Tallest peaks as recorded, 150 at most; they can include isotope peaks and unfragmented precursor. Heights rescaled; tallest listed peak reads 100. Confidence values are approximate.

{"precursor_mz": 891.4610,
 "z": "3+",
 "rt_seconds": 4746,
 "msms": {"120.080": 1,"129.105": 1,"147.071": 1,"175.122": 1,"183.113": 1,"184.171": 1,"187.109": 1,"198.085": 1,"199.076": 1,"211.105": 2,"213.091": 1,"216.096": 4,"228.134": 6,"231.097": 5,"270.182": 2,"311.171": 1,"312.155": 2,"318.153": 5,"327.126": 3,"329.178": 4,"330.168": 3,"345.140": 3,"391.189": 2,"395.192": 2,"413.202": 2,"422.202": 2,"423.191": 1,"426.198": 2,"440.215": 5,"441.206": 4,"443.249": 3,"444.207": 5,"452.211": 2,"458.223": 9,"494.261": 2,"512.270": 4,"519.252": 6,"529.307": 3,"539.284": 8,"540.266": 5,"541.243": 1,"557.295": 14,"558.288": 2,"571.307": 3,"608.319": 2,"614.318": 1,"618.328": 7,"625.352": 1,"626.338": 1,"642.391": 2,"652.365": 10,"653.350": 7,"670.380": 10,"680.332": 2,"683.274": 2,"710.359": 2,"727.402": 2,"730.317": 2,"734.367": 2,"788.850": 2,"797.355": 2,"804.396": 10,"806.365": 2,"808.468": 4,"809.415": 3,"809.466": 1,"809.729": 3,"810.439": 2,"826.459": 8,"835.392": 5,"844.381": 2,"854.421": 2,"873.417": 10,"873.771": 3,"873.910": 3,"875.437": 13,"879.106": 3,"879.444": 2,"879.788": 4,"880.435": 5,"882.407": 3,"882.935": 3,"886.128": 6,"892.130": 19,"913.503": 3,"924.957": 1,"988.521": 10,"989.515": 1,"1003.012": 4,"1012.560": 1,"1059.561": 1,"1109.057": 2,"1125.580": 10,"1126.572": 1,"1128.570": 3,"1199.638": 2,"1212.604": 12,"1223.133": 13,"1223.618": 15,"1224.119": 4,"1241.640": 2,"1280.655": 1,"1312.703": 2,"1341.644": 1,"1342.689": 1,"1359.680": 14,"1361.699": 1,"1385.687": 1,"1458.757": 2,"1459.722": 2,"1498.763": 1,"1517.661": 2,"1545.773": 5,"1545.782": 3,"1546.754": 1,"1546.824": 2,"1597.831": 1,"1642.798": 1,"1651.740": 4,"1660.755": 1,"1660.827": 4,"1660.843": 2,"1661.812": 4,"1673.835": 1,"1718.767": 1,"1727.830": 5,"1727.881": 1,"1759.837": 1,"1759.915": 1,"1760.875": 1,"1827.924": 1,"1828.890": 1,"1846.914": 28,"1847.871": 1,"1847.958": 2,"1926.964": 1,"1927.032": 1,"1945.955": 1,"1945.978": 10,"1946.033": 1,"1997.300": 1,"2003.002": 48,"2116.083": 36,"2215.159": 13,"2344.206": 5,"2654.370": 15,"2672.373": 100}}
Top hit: LNTEVLGVSVDSVFSHLAWVQTDR [99%]
Molecular formula: C119H186N32O38 | Monoisotopic mass: 2671.3606 Da | Precursor error: +0.2 ppm | Matched intensity: 68% | Residues the ladder does not order: L1-N2, T22-D23
Explained peaks: 175.122 (y1), 391.189 (y3), 519.252 (y4), 618.328 (y5), 804.396 (y6), 875.437 (y7), 988.521 (y8), 1125.580 (y9), 1212.604 (y10), 1359.680 (y11), 680.332 (y11 2+), 1458.757 (y12), 1545.782 (y13), 1660.827 (y14), 880.435 (y15 2+), 1846.914 (y16), 1945.978 (y17), 2003.002 (y18), 2116.083 (y19), 2215.159 (y20), 2344.206 (y21), 1223.133 (y22 2+), 228.134 (b2), 329.178 (b3), 458.223 (b4), 557.295 (b5), 670.380 (b6), 727.402 (b7), 826.459 (b8), 913.503 (b9), 1012.560 (b10), 1341.644 (y11-H2O), 1642.798 (y14-H2O), 1828.890 (y16-H2O), 211.105 (b2-NH3), 311.171 (b3-H2O), 312.155 (b3-NH3), 440.215 (b4-H2O), 441.206 (b4-NH3), 539.284 (b5-H2O), 540.266 (b5-NH3), 652.365 (b6-H2O), 653.350 (b6-NH3), 710.359 (b7-NH3), 808.468 (b8-H2O), 2672.373 (precursor), 187.109 (int. VS), 216.096 (int. NT), 231.097 (int. TE), 270.182 (int. VLG), 330.168 (int. TEV), 345.140 (int. NTE), 443.249 (int. TEVL), 444.207 (int. NTEV), 120.080 (imm. F), 809.466 (b8-H2O isotope)

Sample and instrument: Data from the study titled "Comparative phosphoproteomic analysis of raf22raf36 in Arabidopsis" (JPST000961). The analysed material came from Arabidopsis thaliana. Digestion was done with trypsin. The instrument in this experiment was TripleTOF 5600.